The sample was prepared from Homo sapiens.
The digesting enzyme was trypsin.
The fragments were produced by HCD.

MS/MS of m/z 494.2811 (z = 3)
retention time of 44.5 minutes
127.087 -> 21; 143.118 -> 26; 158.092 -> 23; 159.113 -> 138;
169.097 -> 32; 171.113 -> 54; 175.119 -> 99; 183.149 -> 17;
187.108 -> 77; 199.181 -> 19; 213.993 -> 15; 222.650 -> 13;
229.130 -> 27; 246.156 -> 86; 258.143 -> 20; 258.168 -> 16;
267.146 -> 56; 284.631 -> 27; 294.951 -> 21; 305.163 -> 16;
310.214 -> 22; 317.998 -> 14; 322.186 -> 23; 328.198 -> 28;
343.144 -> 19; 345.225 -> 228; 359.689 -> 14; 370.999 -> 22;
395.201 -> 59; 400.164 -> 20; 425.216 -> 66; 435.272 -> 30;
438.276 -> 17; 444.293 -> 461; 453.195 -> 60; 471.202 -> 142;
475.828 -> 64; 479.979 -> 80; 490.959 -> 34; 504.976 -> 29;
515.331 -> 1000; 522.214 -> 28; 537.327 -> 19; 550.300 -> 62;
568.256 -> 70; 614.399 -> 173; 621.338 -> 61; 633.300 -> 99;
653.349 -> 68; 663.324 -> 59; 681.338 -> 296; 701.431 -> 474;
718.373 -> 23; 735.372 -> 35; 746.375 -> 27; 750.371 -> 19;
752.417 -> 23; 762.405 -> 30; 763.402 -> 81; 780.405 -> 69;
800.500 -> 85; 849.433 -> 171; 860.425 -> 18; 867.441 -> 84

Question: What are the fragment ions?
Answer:
175.12	y1
246.16	y2
345.23	y3
444.29	y4
222.65	y4^2
515.33	y5
258.17	y5^2
614.40	y6
701.43	y7
800.50	y8
343.14	b4
400.16	b5
471.20	b6
568.26	b7
681.34	b8
780.41	b9
867.44	b10
158.09	y1-17
229.13	y2-17
328.20	y3-17
453.20	b6-18
663.32	b8-18
849.43	b10-18
127.09	a2
653.35	a8
752.42	a9
143.12	int. VA-28
159.11	int. VS-28
169.10	int. AP
171.11	int. VA
187.11	int. VS
258.14	int. SVA
310.21	int. PLV

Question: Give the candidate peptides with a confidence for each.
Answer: GPGMGAPLVSVAVVAR
Confidence: 99%
Other possibilities: none

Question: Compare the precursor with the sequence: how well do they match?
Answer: The calculated m/z comes out at 494.2817, for an error of -1.1 ppm.